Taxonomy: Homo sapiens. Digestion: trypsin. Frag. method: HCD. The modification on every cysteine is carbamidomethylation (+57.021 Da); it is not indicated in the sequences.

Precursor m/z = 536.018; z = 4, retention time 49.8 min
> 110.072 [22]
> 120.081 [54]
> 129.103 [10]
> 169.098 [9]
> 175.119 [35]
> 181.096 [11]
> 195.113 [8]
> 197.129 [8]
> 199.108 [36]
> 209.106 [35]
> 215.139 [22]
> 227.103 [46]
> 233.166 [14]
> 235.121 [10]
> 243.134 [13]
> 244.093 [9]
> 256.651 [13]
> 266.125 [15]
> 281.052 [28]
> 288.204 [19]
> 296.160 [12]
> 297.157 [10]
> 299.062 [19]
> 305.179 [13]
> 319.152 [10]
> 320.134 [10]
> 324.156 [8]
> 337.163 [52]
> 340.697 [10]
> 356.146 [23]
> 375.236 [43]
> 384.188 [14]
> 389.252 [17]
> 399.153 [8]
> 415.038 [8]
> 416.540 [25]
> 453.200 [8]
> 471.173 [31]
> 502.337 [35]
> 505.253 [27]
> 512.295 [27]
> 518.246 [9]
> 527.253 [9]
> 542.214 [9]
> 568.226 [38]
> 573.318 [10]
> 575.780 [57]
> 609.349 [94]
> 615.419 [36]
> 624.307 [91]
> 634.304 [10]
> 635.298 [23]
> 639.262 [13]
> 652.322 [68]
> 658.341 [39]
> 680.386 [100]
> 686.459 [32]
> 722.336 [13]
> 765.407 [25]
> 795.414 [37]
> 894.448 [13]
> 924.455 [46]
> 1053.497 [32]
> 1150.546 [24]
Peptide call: AHQPAFLQ(+0.98)PPEEDAPHSLR
Confidence: 0.95
PTMs: deamidation on Q8; Molecular formula: C95H141N27O30; Theoretical neutral mass: 2140.0338 Da; Cleavages seen: 16 of 18; Protein: Interleukin-1 receptor-associated kinase-like 2 (IRAK2, O43187); Taxon: Homo sapiens; Order not shown by the fragments: A1-H2, P4-A5
Peak assignments: 110.072: H immonium; 120.081: F immonium; 169.098: int PA; 175.119: y1; 195.113: int PP; 199.108: int Q(+0.98)P-CO; 209.106: b2; 215.139: int LQ(+0.98)-CO; 227.103: int Q(+0.98)P; 235.121: int PH; 243.134: int LQ(+0.98); 256.651: y4 2+; 266.125: int HQ; 288.204: y2; 297.157: int QPA; 305.179: y5 2+; 319.152: b3-H2O; 320.134: b3-NH3; 324.156: int Q(+0.98)PP; 337.163: b3; 340.697: y6 2+; 356.146: int PEE; 375.236: y3; 384.188: y10 3+; 416.540: y11 3+; 453.200: int Q(+0.98)PPE; 471.173: int PEED; 505.253: b5; 512.295: y4; 518.246: y9-H2O 2+; 527.253: y9 2+; 542.214: int PEEDA; 568.226: int PPEED; 575.780: y10 2+; 609.349: y5; 624.307: y11 2+; 635.298: b6-NH3; 639.262: int PPEEDA; 652.322: b6; 680.386: y6; 722.336: b13-H2O 2+; 765.407: b7; 795.414: y7; 894.448: b8; 924.455: y8; 1053.497: y9; 1150.546: y10